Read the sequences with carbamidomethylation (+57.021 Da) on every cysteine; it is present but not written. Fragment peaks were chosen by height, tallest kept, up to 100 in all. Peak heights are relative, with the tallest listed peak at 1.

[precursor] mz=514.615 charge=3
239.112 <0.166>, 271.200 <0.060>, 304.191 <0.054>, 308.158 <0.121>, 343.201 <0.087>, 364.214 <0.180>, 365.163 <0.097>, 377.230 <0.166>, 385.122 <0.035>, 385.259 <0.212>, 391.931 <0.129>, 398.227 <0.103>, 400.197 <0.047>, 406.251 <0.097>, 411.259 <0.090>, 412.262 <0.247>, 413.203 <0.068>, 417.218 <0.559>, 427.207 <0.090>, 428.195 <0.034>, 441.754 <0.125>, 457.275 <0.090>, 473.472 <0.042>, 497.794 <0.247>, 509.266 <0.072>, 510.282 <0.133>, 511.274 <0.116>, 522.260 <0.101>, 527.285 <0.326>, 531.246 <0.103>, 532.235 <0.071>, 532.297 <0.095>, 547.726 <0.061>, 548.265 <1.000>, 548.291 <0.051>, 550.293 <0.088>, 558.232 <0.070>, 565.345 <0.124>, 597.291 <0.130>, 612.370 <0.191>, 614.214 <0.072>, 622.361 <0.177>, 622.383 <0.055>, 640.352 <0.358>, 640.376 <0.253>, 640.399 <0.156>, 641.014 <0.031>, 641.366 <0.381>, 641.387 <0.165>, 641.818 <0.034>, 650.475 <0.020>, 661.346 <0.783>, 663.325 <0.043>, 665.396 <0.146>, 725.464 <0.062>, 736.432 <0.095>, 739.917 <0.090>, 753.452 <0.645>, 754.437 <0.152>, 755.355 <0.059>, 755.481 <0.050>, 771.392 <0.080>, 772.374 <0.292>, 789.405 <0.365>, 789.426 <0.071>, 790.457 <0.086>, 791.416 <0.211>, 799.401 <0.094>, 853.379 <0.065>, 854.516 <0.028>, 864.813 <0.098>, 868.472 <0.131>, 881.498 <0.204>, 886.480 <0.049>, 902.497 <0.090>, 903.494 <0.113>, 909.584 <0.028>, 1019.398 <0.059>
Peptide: KVDPSLLQIMNQR
Conf.: 0.99
Backbone bonds with an ion: 7 of 12; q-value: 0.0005; Precursor neutral mass: 1540.823 Da; Order not shown by the fragments: K1-D3, P4-S5, N11-R13
Identified fragments:
ion	m/z
y3	417.218
y4	548.265
y5	661.346
y6	789.405
y7	902.497
b3	343.201
b5	527.285
b6	640.376
b7	753.452
b7²⁺	377.230
b8	881.498
b9²⁺	497.794
y3-NH3	400.197
y6-NH3	772.374
b5-H2O	509.266
b6-H2O	622.361
b7-NH3	736.432
a6	612.370
internal PSLL	411.259
internal DPSL	413.203

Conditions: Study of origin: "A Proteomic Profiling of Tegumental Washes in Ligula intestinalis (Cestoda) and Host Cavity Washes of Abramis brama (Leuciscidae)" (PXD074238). Proteolysis was carried out with trypsin. Instrument for these spectra: timsTOF Pro.